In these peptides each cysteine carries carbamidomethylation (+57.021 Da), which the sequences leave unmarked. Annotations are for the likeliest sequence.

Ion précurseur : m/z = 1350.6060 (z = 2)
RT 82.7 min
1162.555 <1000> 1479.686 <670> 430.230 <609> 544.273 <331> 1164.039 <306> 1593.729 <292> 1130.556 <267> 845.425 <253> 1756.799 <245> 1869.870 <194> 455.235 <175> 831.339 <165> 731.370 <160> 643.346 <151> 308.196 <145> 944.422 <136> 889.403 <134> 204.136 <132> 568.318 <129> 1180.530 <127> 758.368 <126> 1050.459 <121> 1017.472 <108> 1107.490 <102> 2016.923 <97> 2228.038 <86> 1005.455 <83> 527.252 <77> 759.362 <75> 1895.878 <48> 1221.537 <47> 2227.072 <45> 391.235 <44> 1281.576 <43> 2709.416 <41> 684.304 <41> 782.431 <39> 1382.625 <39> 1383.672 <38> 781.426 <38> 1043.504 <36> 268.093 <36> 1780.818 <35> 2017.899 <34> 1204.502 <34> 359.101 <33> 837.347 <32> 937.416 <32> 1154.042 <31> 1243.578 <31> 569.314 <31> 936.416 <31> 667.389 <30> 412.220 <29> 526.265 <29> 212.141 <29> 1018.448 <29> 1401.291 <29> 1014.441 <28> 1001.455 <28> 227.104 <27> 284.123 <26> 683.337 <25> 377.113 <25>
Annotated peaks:
- y2, 204.14
- PE internal, 227.10
- PEG internal, 284.12
- PPL internal, 308.20
- b3-H2O, 359.10
- b3, 377.11
- y4-H2O, 412.22
- y4, 430.23
- PPLM(+15.99) internal, 455.24
- y5-H2O, 526.27
- y5-NH3, 527.25
- y5, 544.27
- PPLM(+15.99)L internal, 568.32
- y6, 643.35
- b6, 684.30
- y7, 758.37
- b7, 831.34
- y8, 889.40
- b8, 944.42
- y9, 1017.47
- b9, 1107.49
- y20-CH4SO^2+, 1130.56
- y20-NH3^2+, 1154.04
- y20^2+, 1162.56
- y10, 1180.53
- b10-NH3, 1204.50
- b10, 1221.54
- y11, 1281.58
- y12, 1382.63
- y13, 1479.69
- y14, 1593.73
- y15, 1756.80
- y16, 1869.87
- y17, 2016.92
- y19, 2227.07
Candidate: DTCPPLM(+15.99)LYNPTTYQMDVNPEGK
Probability correct: 0.99
PTMs: oxidation on M7
Molecular formula: C116H178N28O40S3
Explained intensity: 76%
Protein: Epidermal growth factor receptor (EGFR, P00533)
Protein positions: 262-284
Taxon: Homo sapiens
Observed mass: 2699.197 Da
Order not fixed by the main ion series: D1-C3, P5-L6, P20-E21, G22-K23

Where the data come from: Source organism: Homo sapiens. Experimental condition: material: cells; genotype: wild type EGFR; extract: EGFR immunoprecipitate; method: AP-MS, Q Exactive. Enzymatic digestion was performed using trypsin. Ion dissociation was performed by HCD.